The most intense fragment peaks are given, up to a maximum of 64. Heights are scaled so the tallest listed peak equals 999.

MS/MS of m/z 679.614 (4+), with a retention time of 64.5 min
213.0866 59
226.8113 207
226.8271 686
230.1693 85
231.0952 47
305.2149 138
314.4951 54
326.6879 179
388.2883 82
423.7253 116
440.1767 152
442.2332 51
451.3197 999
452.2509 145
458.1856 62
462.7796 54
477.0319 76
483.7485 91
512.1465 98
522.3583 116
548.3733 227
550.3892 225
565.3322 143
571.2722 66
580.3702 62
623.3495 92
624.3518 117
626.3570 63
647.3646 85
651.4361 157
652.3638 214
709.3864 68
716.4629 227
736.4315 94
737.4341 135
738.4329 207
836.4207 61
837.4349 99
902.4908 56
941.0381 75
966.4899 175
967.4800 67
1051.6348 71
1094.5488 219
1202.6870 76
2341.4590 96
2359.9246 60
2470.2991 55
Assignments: 451.3197 [y1] | 550.3892 [y2] | 1094.5488 [b7] | 652.3638 [b3] | 966.4899 [b6] | 651.4361 [y3] | 452.2509 [b1] | 565.3322 [b2] | 305.2149 [intact tag] | 1051.6348 [y7] | 709.3864 [b4] | 571.2722 [internal PDSGTI] | 458.1856 [internal PDSGT] | 902.4908 [b6-CH4SO]
Suggested sequence: [TMTpro]-M[Oxidation]ISGQEQPDSGTITLGETVK[TMTpro]
Estimated confidence: near certain, 99%
Also possible: none in contention
PTMs: a TMTpro tag on the N-terminus, oxidation on M1 and a TMTpro tag on K20; Theoretical neutral mass: 2714.4294 Da; Bonds covered: 10 of 19; Order not shown by the fragments: Q5-E6, P8-I13, T14-E17

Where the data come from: The proteins underwent trypsin digestion. Spectrometer: Orbitrap Fusion Lumos.